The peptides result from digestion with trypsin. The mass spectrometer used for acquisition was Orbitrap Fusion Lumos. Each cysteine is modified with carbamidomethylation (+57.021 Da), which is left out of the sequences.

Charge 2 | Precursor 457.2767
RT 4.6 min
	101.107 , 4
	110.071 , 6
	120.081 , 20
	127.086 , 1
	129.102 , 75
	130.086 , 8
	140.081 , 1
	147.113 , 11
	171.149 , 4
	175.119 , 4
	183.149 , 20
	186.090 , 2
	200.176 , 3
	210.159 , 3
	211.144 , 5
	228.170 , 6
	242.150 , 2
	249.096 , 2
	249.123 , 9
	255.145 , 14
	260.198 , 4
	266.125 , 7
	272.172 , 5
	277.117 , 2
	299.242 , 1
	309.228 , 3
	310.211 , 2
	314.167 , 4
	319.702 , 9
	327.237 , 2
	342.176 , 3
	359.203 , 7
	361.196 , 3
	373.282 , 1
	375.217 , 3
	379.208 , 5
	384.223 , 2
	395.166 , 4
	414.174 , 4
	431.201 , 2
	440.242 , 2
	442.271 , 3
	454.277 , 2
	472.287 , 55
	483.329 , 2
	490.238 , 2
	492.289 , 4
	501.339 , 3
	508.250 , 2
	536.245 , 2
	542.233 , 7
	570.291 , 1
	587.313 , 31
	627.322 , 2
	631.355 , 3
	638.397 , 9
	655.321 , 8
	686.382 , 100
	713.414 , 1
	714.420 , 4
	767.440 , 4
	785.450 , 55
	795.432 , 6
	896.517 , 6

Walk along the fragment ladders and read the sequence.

Since the precursor at m/z 457.2767 has charge 2+, its neutral mass is 912.539 Da.

y series, C-terminal end first, starting from the mass of water plus a proton (19.018):
y1 175.119: +156.101 = R
y2 272.172: +97.053 = P
y3 359.203: +87.031 = S
y4 472.287: +113.084 = L/I
y6 714.420: +242.133 = a gap that could be E + L/I, or K + N
y7 785.450: +71.030 = A
Remaining mass between the last y ion and MH+: 128.10 = K

That gives KA{242.133}LSPR; these steps do not settle the rest. I and L are not distinguished.

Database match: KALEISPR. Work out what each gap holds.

242.133 Da is LE, whose residues add up to 242.127.
The peptide's calculated mass is 912.539 Da.

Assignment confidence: 98%
Peak identities:
* 175.119 = y1
* 272.172 = y2
* 359.203 = y3
* 472.287 = y4
* 714.420 = y6
* 785.450 = y7
* 255.145 = y2-NH3
* 342.176 = y3-NH3
* 454.277 = y4-H2O
* 767.440 = y7-H2O
* 384.223 = y7-H2O²⁺
* 101.107 = a1